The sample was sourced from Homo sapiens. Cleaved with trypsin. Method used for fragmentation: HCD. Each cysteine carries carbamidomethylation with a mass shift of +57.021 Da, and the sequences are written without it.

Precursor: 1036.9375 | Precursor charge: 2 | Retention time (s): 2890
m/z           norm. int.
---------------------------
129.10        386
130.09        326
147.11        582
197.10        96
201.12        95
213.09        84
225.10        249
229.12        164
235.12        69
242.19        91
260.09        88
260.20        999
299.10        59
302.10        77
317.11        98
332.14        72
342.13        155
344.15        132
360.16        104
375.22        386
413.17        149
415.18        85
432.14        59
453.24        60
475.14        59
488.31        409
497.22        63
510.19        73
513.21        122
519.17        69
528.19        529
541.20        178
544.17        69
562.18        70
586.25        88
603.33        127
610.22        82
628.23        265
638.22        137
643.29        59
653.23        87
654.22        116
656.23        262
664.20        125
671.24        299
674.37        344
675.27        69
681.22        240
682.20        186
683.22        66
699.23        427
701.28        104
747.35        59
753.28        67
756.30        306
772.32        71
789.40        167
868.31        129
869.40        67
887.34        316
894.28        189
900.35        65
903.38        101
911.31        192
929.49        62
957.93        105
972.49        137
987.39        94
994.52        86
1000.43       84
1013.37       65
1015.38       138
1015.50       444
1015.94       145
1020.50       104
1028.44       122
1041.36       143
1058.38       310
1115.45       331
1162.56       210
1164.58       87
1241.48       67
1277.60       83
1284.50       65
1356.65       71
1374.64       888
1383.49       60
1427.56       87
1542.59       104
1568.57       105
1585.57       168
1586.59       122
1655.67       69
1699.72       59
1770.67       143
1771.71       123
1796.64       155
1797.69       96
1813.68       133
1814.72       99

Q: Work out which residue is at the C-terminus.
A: That is lysine (K).

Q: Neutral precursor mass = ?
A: 2071.860 Da, which is the difference m/z − 1.00728 multiplied by 2.

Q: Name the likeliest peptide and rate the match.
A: (+43.01)-DGSGDSHPDFPEDADIDLK (99%)

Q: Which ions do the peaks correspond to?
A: y1-H2O (129.10), y1-NH3 (130.09), y1 (147.11), SH-CO internal (197.10), DI-CO internal (201.12), PD internal (213.09), SH internal (225.10), DI internal (229.12), HP internal (235.12), y2-H2O (242.19), SGD internal (260.09), y2 (260.20), DAD internal (302.10), GSGD internal (317.11), PED internal (342.13), DID internal (344.15), PDF internal (360.16), y3 (375.22), PEDA internal (413.17), DADI internal (415.18), b5 (475.14), y4 (488.31), HPDF internal (497.22), PEDAD internal (528.19), b6-H2O (544.17), b6 (562.18), PDFPE internal (586.25), y5 (603.33), a7 (671.24), y6 (674.37), b7-H2O (681.22), b7 (699.23), PDFPED internal (701.28), y13-H2O++ (747.35), y7 (789.40), b9 (911.31), y18++ (957.93), y9 (1015.50), precursor-NH3++ (1028.44), b10 (1058.38), y10 (1162.56), y11 (1277.60), y12 (1374.64), b15 (1585.57), b17 (1813.68)

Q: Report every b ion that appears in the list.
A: b5, b6, b7, b9, b10, b15 and b17.

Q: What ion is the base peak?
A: The signal at m/z 260.20 corresponds to y2, namely the last 2 residues (LK), charge 1+.

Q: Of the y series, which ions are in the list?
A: y1, y2, y3, y4, y5, y6, y7, y9, y10, y11, y12 and y18.

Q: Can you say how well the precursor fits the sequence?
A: m/z calculated: 1036.9376. Resulting error: -0.1 ppm.